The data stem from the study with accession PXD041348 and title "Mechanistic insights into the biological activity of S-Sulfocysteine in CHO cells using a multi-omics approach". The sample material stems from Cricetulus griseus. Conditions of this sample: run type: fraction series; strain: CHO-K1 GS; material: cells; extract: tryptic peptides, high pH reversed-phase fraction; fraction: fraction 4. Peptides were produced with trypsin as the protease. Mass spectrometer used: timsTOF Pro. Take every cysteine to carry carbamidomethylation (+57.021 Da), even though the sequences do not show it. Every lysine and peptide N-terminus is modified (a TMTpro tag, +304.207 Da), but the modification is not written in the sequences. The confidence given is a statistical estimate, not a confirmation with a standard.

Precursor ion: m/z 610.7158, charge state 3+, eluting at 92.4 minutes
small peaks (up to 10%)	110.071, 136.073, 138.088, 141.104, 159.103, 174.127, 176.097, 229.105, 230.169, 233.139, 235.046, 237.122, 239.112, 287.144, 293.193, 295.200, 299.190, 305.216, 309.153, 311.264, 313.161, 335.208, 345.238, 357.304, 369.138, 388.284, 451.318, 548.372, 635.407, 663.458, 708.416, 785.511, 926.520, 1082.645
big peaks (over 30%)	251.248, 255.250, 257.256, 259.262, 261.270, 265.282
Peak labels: 451.318 = y1 +K, 548.372 = y2 +P, 635.407 = y3 +S, 1082.645 = b4, 305.216 = cleaved tag
Peptide call: MKVDLSPK 0.90
PTMs: only the fixed ones
Chemical formula: C64[13C]21H147N13[15N]6O21S
Theoretical neutral mass: 1829.1266 Da
Precursor mass error: -0.6 ppm
Explained intensity: 2%
Cleavages seen: 4 of 7
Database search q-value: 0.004
Precursor neutral mass: 1829.126 Da